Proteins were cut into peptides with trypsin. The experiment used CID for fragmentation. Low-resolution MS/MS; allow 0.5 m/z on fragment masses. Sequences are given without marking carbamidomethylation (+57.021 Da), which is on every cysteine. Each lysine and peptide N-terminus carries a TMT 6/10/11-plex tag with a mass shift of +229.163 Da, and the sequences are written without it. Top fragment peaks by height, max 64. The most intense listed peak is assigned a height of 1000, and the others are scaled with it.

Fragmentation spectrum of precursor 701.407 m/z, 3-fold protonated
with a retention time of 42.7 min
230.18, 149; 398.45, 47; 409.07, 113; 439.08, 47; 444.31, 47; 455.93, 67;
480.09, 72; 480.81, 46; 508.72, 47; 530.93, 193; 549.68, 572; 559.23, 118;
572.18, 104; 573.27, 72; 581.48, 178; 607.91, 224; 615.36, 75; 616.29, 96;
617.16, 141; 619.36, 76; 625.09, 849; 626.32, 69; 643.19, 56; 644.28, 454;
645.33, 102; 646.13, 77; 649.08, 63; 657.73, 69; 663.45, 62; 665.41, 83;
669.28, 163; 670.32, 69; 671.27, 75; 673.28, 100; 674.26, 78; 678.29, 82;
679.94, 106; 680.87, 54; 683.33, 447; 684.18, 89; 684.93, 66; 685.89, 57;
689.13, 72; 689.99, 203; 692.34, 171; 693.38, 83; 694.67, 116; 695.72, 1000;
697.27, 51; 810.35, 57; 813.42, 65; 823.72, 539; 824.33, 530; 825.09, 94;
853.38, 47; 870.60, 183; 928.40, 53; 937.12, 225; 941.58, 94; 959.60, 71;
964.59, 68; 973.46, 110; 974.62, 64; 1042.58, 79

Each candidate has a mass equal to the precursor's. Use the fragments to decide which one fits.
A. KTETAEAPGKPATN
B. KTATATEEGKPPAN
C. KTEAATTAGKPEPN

Option C. Counting the matched b and y ions gives 3 for A, 6 for B and 19 for C.

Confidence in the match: firm, 99%
Peak assignments:
ion	m/z
y2	230.18
b6^2	530.93
b10^3	549.68
y9^2 or b7-18^2	572.18
b7^2	581.48
y10^2 or b8-18^2	607.91
b8^2	617.16
b12^3	625.09
precursor-18^3	695.72
y5	813.42
b10^2	823.72
y6 or b4-18	870.60
b12^2	937.12
y7 or b5-18	941.58
b5	959.60